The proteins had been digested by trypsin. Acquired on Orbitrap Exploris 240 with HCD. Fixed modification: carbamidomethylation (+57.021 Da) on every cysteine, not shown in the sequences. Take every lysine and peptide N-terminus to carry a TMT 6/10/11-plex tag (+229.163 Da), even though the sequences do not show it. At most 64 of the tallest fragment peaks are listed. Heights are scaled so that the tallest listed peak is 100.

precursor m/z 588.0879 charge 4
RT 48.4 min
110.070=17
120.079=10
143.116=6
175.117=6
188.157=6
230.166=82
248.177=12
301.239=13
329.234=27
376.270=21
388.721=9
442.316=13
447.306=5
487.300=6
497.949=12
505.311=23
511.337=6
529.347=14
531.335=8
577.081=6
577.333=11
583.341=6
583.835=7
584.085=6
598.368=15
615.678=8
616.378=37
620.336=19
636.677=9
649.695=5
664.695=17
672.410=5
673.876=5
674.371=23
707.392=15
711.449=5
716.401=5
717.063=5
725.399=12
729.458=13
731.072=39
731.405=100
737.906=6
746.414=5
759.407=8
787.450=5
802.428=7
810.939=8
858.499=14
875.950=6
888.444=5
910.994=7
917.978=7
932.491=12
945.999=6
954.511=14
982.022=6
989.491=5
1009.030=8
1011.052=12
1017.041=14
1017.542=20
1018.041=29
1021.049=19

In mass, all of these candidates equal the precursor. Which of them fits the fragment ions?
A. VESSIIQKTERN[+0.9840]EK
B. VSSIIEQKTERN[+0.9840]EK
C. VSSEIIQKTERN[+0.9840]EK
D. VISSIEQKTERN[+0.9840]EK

Choice D, VISSIEQKTERN[+0.9840]EK.

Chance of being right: 99%
Peak identities: cleaved tag (230.166), a1+ (301.239), b1+ (329.234), y1+ (376.270), y4++ (388.721), b2+ (442.316), y2-H2O+ (487.300), y8+++ (497.949), y2+ (505.311), b3-H2O+ (511.337), b3+ (529.347), b11+++ (577.333), precursor-NH3++++ (583.835), precursor-NH3++++ 13C (584.085), b4-H2O+ (598.368), b12+++ (615.678), b4+ (616.378), y3+ (620.336), y12+++ (636.677), b8++ (672.410), y7-NH3++ (673.876), y13+++ (674.371), b5-H2O+ (711.449), int. EQKT (716.401), b5+ (729.458), y8-NH3++ (737.906), y8++ (746.414), y4-NH3+ (759.407), b10++ (787.450), y9-NH3++ (802.428), y9++ (810.939), b6+ (858.499), y5-NH3+ (888.444), y11++ (910.994), y12-NH3++ (945.999), y12++ (954.511), y6-NH3+ (989.491), y13++ (1011.052)